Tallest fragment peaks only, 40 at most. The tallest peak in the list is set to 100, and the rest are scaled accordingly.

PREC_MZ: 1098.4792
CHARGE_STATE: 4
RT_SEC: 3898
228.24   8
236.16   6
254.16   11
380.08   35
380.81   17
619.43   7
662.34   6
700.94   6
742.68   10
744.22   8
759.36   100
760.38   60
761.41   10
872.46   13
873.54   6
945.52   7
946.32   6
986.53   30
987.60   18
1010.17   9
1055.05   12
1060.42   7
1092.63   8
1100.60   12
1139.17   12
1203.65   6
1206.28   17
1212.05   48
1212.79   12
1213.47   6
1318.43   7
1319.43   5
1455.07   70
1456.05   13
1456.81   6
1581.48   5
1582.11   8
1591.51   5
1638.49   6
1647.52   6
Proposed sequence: RGEKDETEYEYSGSEEEEEENDSGEPSSILNLPGESTLR
Reliability: probable
Alternatives: none
Modifications: none
Formula: C180H276N48O80
Intensity explained: 55%
Protein match: Traf2 and NCK-interacting protein kinase (Tnik, P83510)
Taxon: Mus musculus
Observed mass: 4389.888 Da
Labelled peaks:
236.16 → b_4^2
380.08 → y_7^2
619.43 → b_10^2
662.34 → y_6
700.94 → b_11^2
742.68 → y_14^2
744.22 → b_12^2
759.36 → y_7
760.38 → y_7+i
872.46 → y_8
873.54 → y_8+i
986.53 → y_9
987.60 → y_9+i
1010.17 → b_17^2
1060.42 → b_28^3
1139.17 → b_19^2
1203.65 → b_20^2
1212.79 → y_11
1318.43 → b_22^2

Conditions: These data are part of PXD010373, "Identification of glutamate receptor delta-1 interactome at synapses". Sample origin: Mus musculus. Digestion enzyme: trypsin. Instrument: Orbitrap Fusion Lumos; fragmentation: HCD. MS2 resolution: low (0.5 m/z tolerance).